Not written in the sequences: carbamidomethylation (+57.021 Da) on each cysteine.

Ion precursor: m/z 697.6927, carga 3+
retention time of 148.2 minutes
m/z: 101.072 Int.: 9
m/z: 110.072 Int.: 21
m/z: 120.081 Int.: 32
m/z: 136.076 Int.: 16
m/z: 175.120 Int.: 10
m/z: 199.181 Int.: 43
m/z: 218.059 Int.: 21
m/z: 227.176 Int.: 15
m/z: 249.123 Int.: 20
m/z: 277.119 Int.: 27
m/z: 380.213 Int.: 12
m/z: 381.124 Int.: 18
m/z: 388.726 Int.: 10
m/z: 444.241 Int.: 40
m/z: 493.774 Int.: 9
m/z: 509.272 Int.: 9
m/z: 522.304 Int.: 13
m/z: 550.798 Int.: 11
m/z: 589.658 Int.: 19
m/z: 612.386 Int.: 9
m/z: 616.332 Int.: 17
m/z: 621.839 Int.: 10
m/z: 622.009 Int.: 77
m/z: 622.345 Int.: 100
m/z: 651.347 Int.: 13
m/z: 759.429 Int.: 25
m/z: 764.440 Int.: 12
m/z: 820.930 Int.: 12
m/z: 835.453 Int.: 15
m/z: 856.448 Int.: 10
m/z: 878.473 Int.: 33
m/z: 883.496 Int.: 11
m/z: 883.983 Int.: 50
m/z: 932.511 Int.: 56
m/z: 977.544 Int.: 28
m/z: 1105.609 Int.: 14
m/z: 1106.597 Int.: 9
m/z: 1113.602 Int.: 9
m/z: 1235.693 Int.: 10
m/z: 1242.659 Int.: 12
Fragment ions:
| m/z | ion |
|---|---|
| 883.496 | y9 |
| 1113.602 | y11 +MV |
| 277.119 | b2 +FE |
| 249.123 | a2 |
| 110.072 | imm(H) |
| 120.081 | imm(F) |
Suggested sequence: FEVSWETVMVSSHGAVVVK 60%
Neutral mass: 2090.056 Da

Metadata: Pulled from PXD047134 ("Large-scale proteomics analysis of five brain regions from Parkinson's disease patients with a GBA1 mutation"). Sample organism: Homo sapiens. Experimental condition: material: brain tissue; clinical group: idiopathic Parkinson's disease. Cleavage enzyme: trypsin. Note that the data were acquired on Q Exactive HF with HCD fragmentation.